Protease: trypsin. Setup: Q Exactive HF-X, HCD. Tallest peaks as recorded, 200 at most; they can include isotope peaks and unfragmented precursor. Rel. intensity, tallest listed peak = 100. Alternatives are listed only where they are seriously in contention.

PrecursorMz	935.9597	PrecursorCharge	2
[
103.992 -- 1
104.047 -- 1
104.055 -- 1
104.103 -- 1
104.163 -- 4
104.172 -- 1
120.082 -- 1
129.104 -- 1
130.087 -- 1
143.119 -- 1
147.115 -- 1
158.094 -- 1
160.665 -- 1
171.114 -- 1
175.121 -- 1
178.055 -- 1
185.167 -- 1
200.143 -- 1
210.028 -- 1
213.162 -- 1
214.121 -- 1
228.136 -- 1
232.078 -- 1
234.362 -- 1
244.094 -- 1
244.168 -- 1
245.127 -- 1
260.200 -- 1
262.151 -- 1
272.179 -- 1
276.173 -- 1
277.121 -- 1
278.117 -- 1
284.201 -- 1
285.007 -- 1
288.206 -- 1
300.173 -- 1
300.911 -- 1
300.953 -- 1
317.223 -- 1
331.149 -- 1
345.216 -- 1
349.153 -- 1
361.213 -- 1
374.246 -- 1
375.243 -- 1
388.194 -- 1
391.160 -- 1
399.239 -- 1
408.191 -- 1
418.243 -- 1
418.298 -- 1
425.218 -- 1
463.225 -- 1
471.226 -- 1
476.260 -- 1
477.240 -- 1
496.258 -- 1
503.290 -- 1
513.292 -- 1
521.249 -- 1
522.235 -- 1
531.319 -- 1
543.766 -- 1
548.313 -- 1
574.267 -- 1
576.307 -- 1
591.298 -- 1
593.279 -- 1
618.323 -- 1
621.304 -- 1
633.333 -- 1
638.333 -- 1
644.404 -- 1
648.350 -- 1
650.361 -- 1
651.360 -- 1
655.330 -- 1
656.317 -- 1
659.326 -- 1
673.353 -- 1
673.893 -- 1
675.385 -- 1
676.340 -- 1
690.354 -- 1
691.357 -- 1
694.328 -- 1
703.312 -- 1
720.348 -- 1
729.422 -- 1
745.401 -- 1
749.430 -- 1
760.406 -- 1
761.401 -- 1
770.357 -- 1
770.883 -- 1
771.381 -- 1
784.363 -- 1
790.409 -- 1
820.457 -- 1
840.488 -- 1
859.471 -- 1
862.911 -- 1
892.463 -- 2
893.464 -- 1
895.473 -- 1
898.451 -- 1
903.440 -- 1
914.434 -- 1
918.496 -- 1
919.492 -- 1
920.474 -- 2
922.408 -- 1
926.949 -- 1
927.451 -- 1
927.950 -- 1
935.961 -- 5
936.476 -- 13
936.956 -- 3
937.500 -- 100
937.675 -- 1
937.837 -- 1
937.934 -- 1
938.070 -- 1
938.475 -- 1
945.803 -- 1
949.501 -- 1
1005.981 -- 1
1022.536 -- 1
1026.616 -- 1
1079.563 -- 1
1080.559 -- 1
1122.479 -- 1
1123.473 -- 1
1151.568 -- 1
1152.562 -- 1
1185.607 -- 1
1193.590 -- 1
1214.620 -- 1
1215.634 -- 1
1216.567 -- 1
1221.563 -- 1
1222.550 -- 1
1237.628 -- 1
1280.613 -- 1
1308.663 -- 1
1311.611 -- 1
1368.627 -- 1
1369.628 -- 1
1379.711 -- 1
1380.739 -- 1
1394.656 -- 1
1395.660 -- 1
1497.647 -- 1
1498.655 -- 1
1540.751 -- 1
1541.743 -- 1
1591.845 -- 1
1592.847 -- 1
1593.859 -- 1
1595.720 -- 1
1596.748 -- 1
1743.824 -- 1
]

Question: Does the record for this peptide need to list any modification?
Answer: No modifications to list.

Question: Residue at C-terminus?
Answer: Lysine (K).

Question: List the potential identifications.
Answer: KFSNNESDEAVFENLK (near certain, 99%)

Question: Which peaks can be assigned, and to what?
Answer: 120.082: immonium F, 129.104: y1-H2O, 130.087: y1-NH3, 147.115: y1, 260.200: y2, 276.173: b2, 374.246: y3, 503.290: y4, 574.267: b5-NH3, 591.298: b5, 633.333: y5-NH3, 650.361: y5, 651.360: y5 iso1, 703.312: b6-NH3, 720.348: b6, 749.430: y6, 820.457: y7, 862.911: b15²⁺, 922.408: b8, 926.949: precursor-H2O²⁺, 927.451: precursor-NH3²⁺, 927.950: precursor-NH3²⁺ iso1, 949.501: y8, 1122.479: b10, 1123.473: b10 iso1, 1151.568: y10, 1152.562: y10 iso1, 1221.563: b11, 1280.613: y11, 1368.627: b12, 1369.628: b12 iso1, 1394.656: y12, 1395.660: y12 iso1, 1497.647: b13, 1498.655: b13 iso1, 1595.720: y14

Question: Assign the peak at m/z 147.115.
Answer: m/z: 147.115 | Ion: y1 | Description: the last residue (K), charge 1+

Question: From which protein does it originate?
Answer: DNA polymerase III PolC-type (polC, A0AB35G065, Leuconostoc gelidum), residues 270 to 285 (shared; other genes: 1).

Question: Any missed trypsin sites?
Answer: 1, namely after K1.